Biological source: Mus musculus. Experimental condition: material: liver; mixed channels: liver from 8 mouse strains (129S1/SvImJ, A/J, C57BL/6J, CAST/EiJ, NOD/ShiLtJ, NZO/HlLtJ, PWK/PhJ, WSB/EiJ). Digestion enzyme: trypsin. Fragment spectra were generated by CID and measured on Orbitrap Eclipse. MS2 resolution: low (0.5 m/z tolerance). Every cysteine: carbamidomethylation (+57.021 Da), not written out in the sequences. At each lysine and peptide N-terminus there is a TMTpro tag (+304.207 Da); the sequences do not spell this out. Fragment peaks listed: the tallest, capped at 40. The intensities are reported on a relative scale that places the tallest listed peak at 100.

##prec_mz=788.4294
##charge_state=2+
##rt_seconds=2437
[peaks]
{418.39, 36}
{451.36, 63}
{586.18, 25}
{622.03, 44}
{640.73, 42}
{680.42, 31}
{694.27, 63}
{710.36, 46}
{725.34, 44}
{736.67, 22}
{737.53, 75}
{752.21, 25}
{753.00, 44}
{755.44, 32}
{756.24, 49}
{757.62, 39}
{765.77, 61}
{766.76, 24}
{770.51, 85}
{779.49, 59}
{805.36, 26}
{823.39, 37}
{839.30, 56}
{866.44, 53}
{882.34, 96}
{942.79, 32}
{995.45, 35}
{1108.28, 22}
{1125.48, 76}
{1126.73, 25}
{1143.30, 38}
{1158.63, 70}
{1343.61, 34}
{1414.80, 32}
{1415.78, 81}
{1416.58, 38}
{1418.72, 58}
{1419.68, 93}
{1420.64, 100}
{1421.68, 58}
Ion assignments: y1 (451.36) | y3 (680.42) | y4 (737.53) | y5 (866.44) | y6 (995.45) | y7 (1158.63) | b1 (418.39) | b3 (710.36) | b4 (839.30) | b7 (1125.48) | precursor-H2O(2+) (779.49)
Peptide: LYEEGS(fo)NK
Estimated confidence: probable
Alternative assignments: none in contention
PTMs: formylation on S6
Theoretical neutral mass: 1574.8437 Da
Bond coverage: 6 of 7
From protein: Proteasome subunit alpha type-3 (Psma3, O70435)
Location: 58-65
Residues the ladder does not order: S6-N7